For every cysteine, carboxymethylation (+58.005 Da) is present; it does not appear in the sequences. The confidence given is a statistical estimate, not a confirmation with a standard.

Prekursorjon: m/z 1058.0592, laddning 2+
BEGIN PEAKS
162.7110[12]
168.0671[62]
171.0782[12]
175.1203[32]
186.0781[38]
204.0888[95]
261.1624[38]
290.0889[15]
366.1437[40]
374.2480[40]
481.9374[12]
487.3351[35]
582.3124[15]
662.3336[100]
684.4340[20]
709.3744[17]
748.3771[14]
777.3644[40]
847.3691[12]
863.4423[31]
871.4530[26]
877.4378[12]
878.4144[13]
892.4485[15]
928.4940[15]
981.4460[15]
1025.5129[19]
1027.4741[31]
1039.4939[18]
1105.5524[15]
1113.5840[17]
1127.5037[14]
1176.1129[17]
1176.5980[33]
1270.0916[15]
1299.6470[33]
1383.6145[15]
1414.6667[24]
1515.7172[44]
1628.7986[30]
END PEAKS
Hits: {"FLILITDGEAQDDVRNPAK": "90%"}
PTMs: none
Chemical formula: C93H151N25O31
Precursor mass error: +1.4 ppm
Explained intensity: 31%
Backbone bonds with an ion: 8 of 18
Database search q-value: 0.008
Ion assignments: 261.16 b2; 374.25 b3; 487.34 b4; 684.43 y6; 871.45 y16 2+; 892.45 b16-NH3 2+; 1025.51 y9-NH3; 1113.58 y10; 1299.65 y12; 1414.67 y13; 1515.72 y14; 1628.80 y15

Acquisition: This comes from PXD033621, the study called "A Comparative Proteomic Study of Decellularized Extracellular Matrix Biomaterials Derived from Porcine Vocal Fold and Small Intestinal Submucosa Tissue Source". Sample organism: Sus scrofa. The sample: material: small intestinal submucosa; treatment: decellularized (commercial). For digestion, trypsin was used. Measurements were performed with Orbitrap Fusion as the instrument.